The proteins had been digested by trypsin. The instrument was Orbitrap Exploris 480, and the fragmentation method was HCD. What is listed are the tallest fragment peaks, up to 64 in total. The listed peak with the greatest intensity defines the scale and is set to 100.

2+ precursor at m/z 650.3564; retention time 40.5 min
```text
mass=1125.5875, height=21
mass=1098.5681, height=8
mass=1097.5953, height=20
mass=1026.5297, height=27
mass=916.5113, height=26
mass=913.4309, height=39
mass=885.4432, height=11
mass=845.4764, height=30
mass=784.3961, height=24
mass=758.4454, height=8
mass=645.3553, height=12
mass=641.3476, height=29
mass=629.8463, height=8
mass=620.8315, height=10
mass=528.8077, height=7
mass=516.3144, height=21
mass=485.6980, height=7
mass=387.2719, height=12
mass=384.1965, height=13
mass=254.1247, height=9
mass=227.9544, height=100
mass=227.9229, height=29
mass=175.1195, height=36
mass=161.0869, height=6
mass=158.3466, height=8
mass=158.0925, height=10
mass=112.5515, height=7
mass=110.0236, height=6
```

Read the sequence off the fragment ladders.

The neutral mass is 1298.698 Da for the 2+ precursor at m/z 650.3564.

y fragments, read from the C-terminus, starting with one water and one proton (19.018):
y1 175.1195: +156.1017 = R
y3 387.2719: +212.1524 = a gap, perhaps L/I + V
y4 516.3144: +129.0425 = E
y5 645.3553: +129.0409 = E
y6 758.4454: +113.0901 = L/I
y7 845.4764: +87.0310 = S
y8 916.5113: +71.0349 = A
Remaining mass between the last y ion and MH+: 383.19 = a gap of unknown composition

b ions read from the N-terminal end; the starting point is a proton (1.007):
b 384.1965: +383.1892 = a gap of unknown composition
b 784.3961: +400.1996 = a gap of unknown composition
b 913.4309: +129.0348 = E
b 1026.5297: +113.0988 = L/I
b 1125.5875: +99.0578 = V
Final b -> MH+ less water: 156.11 = R

Result: [383.1892 Da]ASLEELVR, incomplete where a mass is shown. I and L are not distinguished.

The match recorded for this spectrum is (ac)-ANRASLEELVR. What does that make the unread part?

383.1892: (ac)-ANR, 383.192 by calculation
Total: 1298.694 Da calculated, 1298.698 Da from the precursor.

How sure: firm
Matched peaks: y1-NH3 at 158.09 | y1 at 175.12 | b3 at 384.20 | y3 at 387.27 | y4 at 516.31 | parent-H2O 2+ at 641.35 | y5 at 645.36 | y6 at 758.45 | b7 at 784.40 | y7 at 845.48 | a8 at 885.44 | b8 at 913.43 | y8 at 916.51 | b9 at 1026.53 | a10 at 1097.60 | b10 at 1125.59